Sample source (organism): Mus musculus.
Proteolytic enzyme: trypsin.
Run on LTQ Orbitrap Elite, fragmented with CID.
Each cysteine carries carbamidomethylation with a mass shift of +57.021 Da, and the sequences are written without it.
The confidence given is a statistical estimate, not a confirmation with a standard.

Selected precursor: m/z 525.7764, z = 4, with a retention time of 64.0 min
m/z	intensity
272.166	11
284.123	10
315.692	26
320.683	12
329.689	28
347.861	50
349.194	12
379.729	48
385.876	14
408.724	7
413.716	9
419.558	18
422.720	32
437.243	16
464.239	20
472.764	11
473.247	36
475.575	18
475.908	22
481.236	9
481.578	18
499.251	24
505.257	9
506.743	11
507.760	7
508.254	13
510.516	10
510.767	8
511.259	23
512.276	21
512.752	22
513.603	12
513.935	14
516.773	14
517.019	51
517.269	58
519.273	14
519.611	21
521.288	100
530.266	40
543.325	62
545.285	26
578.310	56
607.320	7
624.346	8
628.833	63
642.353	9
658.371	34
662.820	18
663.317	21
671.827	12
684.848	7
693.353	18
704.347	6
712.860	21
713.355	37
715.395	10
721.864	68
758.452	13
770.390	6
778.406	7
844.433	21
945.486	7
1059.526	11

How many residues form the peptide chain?
20 residues long.

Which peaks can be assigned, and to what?
y5 (543.325); y5^2 (272.166); y7 (758.452); y7^2 (379.729); y8^2 (437.243); y9^2 (472.764); y10^2 (521.288); y10^3 (347.861); y11^2 (578.310); y11^3 (385.876); y12^2 (628.833); y12^3 (419.558); y13^2 (693.353); y14^2 (721.864); y14^3 (481.578); y15^2 (778.406); y15^3 (519.273); b5 (545.285); b6 (658.371); b6^2 (329.689); b7 (715.395); b8 (844.433); b8^2 (422.720); b9 (945.486); b9^2 (473.247); b10 (1059.526); b10^2 (530.266); b13^2 (671.827); y14-18^2 (712.860); y14-17^2 (713.355); b6-18^2 (320.683); b7-18^2 (349.194); b8-18^2 (413.716); b9-18^2 (464.239); b13-18^2 (662.820); b13-17^2 (663.317); b15-18^2 (770.390); int. PAD (284.123); int. PADSK (499.251); y15^3 iso1 (519.611)

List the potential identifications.
TGRVMLGETNPADSKPGTIR, probability 99%

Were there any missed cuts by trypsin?
Missed sites: 1, after R3.

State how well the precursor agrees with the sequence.
Referenced to the computed m/z of 525.7771, the error is -1.4 ppm.